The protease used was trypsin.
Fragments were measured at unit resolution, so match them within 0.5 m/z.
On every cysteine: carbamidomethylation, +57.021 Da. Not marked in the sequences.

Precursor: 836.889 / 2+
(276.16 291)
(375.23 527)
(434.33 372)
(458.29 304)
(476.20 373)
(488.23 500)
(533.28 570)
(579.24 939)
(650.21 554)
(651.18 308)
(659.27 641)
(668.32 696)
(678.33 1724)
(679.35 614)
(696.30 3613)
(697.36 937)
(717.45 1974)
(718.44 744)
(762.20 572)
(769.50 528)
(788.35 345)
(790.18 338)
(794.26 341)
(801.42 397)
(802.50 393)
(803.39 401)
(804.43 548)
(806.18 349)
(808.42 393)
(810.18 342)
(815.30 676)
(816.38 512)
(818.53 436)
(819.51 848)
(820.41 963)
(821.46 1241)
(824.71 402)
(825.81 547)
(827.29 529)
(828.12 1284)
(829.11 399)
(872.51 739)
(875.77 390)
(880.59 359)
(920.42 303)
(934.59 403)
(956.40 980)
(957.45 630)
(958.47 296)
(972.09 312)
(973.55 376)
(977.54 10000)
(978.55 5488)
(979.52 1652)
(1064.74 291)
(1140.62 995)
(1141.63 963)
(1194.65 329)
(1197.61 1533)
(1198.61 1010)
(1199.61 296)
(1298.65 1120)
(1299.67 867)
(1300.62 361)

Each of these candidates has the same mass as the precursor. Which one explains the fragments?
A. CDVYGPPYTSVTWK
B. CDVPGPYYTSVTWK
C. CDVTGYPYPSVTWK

C.

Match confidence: 0.99
Fragment assignments: {"276.16": "b(2)", "375.23": "b(3)", "434.33": "y(3)", "458.29": "b(4)-H2O", "476.20": "b(4)", "668.32": "a(6)", "678.33": "b(6)-H2O", "679.35": "b(6)-H2O isotope", "696.30": "b(6)", "697.36": "b(6) isotope", "717.45": "y(6)", "718.44": "y(6) isotope", "828.12": "precursor-H2O²⁺", "880.59": "y(7)", "956.40": "b(8)", "957.45": "b(8) isotope", "977.54": "y(8)", "978.55": "y(8) isotope", "1140.62": "y(9)", "1197.61": "y(10)", "1198.61": "y(10) isotope", "1298.65": "y(11)", "1299.67": "y(11) isotope"}